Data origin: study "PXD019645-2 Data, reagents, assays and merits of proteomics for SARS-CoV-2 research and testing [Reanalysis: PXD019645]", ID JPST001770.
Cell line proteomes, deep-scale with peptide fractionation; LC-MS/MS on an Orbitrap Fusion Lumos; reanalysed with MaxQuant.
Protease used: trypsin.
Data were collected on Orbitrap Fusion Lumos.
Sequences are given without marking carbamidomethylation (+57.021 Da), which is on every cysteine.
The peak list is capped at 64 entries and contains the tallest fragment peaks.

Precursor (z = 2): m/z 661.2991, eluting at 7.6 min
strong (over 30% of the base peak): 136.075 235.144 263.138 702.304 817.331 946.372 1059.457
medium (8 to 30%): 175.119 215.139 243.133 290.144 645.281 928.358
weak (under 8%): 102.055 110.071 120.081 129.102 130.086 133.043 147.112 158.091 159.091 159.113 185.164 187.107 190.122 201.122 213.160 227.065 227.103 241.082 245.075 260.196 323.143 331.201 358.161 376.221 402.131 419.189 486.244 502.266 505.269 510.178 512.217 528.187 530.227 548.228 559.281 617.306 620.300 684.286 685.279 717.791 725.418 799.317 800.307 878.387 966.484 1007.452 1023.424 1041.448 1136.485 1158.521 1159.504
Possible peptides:
* YVLEDGPEEDR (secure)
Modifications: none | Monoisotopic mass: 1320.5834 Da | Precursor mass error: +0.2 ppm | Share of listed intensity explained: 92% | Bond coverage: 10 of 10 | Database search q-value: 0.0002 | Order not shown by the fragments: none
What each peak is:
102.055 imm(E)
136.075 imm(Y)
158.091 y1-NH3+
175.119 y1+
185.164 internal-VL-CO
213.160 internal-VL
215.139 internal-LE-CO
227.065 internal-ED-H2O
227.103 internal-PE
235.144 a2+
243.133 internal-LE
245.075 internal-ED
263.138 b2+
290.144 y2+
323.143 y5++
358.161 internal-LED
376.221 b3+
419.189 y3+
505.269 b4+
530.227 y9++
548.228 y4+
620.300 b5+
645.281 y5+
684.286 y6-H2O+
685.279 y6-NH3+
702.304 y6+
799.317 y7-H2O+
800.307 y7-NH3+
817.331 y7+
928.358 y8-H2O+
946.372 y8+
1041.448 y9-H2O+
1059.457 y9+
1158.521 y10+